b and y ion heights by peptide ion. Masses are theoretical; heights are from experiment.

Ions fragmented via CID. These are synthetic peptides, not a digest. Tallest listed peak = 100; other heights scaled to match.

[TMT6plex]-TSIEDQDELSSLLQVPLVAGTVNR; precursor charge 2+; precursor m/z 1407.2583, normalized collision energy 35
418.250	2	b2
531.334	3	b3
546.299	3	y5
617.337	7	y6
660.377	13	b4
716.405	4	y7
775.404	39	b5
777.454	1	y15 2+
829.489	1	y8
903.462	8	b6
926.542	100	y9
1018.489	32	b7
1025.610	29	y10
1077.574	1	y20 2+
1147.532	20	b8
1153.669	17	y11
1242.153	1	y23 2+
1260.616	12	b9
1266.753	23	y12
1347.648	9	b10
1379.837	8	y13
1434.680	3	b11
1466.869	10	y14
1547.764	8	b12
1553.901	19	y15
1660.848	16	b13
1666.985	8	y16
1788.906	22	b14
1796.028	22	y17
1887.975	39	b15
1911.055	5	y18

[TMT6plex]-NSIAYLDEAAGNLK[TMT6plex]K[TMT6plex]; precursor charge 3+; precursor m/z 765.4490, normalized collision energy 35
344.213	7	b1
367.270	3	y2 2+
376.276	18	y1
423.812	8	y3 2+
431.245	16	b2
480.834	9	y4 2+
509.345	26	y5 2+
544.329	36	b3
580.382	35	y7 2+
615.366	31	b4
644.903	100	y8 2+
702.417	12	y9 2+
733.534	26	y2
778.430	24	b5
840.490	15	y11 2+
846.618	8	y3
876.009	28	y12 2+
891.514	17	b6
932.551	20	y13 2+
960.661	42	y4
976.067	11	y14 2+
1006.541	46	b7
1017.682	20	y5
1088.719	13	y6
1135.583	14	b8
1159.756	4	y7
1206.620	7	b9
1277.657	8	b10
1288.799	2	y8
1334.679	3	b11
1403.826	4	y9
1448.722	3	b12
1561.806	2	b13

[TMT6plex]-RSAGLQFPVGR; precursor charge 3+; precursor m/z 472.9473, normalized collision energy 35
175.119	31	y1
193.639	5	b1 2+
214.634	18	y4 2+
232.140	6	y2
237.155	5	b2 2+
272.674	4	b3 2+
288.169	8	y5 2+
301.185	9	b4 2+
331.209	14	y3
352.198	2	y6 2+
357.727	13	b5 2+
386.271	8	b1
408.740	5	y7 2+
421.756	91	b6 2+
428.262	100	y4
437.251	8	y8 2+
495.290	55	b7 2+
516.285	2	y10 2+
544.340	35	b3
575.330	52	y5
593.351	36	b9 2+
601.362	9	b4
621.861	53	b10 2+
703.389	9	y6
714.446	7	b5
816.473	2	y7
842.505	10	b6
873.494	2	y8
944.531	4	y9
989.573	6	b7
1031.563	2	y10

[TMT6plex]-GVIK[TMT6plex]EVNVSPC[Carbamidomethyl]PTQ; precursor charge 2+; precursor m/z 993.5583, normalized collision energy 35
345.177	41	y3
386.260	7	b2
499.344	7	b3
505.208	10	y4
599.882	22	b7 2+
602.260	76	y5
649.416	51	b8 2+
689.292	40	y6
692.932	38	b9 2+
741.458	10	b10 2+
744.390	2	y11 2+
788.361	3	y7
800.932	17	y12 2+
821.474	97	b11 2+
850.466	13	y13 2+
856.602	22	b4
870.000	11	b12 2+
902.404	8	y8
920.524	96	b13 2+
985.645	17	b5
1084.713	36	b6
1130.515	1	y10
1198.756	43	b7
1297.824	88	b8
1384.856	100	b9
1487.773	3	y11
1600.857	2	y12
1641.940	20	b11
1699.925	2	y13
1738.993	2	b12

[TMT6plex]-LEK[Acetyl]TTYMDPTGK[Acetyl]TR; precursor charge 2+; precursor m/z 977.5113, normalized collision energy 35
343.254	2	b1
472.297	5	b2
642.402	6	b3
701.394	100	y6
743.450	5	b4
816.421	3	y7
844.498	4	b5
947.461	5	y8
1007.561	4	b6
1110.525	2	y9
1138.602	4	b7
1211.573	3	y10
1253.629	71	b8
1312.620	4	y11
1482.726	3	y12
1611.768	1	y13

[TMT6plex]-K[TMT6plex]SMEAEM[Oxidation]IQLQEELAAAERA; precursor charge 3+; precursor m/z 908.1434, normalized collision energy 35
337.734	5	b2 2+
375.199	7	y3
446.236	19	y4
467.775	14	b4 2+
503.294	10	b5 2+
517.273	29	y5
544.273	2	y10 2+
567.815	36	b6 2+
587.428	14	b1
588.310	31	y6
600.815	2	y11 2+
641.333	60	b7 2+
664.844	5	y12 2+
674.460	10	b2
697.875	26	b8 2+
701.394	33	y7
721.386	33	y13 2+
761.904	100	b9 2+
794.904	10	y14 2+
805.501	12	b3
818.446	62	b10 2+
830.437	38	y8
859.425	7	y15 2+
882.475	36	b11 2+
894.943	2	y16 2+
934.543	5	b4
946.997	12	b12 2+
959.479	43	y9
1005.580	7	b5
1011.518	48	b13 2+
1068.060	19	b14 2+
1068.501	24	y19 2+
1087.538	52	y10
1103.579	43	b15 2+
1134.623	12	b6
1139.097	14	b16 2+
1174.616	12	b17 2+
1200.622	48	y11
1239.137	7	b18 2+
1281.658	10	b7
1317.188	2	b19 2+
1328.680	24	y12
1394.742	5	b8
1441.765	7	y13
1522.801	5	b9
1588.800	2	y14
1635.885	5	b10

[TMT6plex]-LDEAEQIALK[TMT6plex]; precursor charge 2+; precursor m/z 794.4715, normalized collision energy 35
343.254	22	b1
376.276	89	y1
401.273	2	y5 2+
458.281	100	b2
465.795	1	y6 2+
489.360	63	y2
501.313	2	y7 2+
560.397	92	y3
587.324	64	b3
623.348	2	y9 2+
658.361	48	b4
673.481	44	y4
787.404	19	b5
801.540	24	y5
915.462	87	b6
930.582	39	y6
1001.619	62	y7
1028.546	69	b7
1099.583	75	b8
1130.662	75	y8
1212.667	48	b9
1245.689	39	y9

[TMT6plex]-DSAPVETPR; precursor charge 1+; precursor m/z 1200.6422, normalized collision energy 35
373.219	3	y3
432.229	1	b2
503.266	4	b3
698.383	4	y6
699.387	3	b5
769.420	3	y7
828.430	8	b6
856.452	100	y8
929.478	8	b7
1026.531	3	b8

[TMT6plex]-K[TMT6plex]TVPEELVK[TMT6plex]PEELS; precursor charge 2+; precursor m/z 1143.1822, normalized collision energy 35
574.272	2	y5
587.428	11	b1
628.387	2	b7 2+
677.921	4	b8 2+
688.476	12	b2
787.544	21	b3
856.550	100	b9 2+
905.076	2	b10 2+
931.530	21	y6
969.598	20	b11 2+
1013.640	11	b5
1030.598	4	y7
1034.119	41	b12 2+
1090.661	51	b13 2+
1255.766	11	b7
1272.725	4	y9
1354.835	15	b8
1498.820	21	y11
1597.889	2	y12
1698.936	5	y13
1712.093	7	b9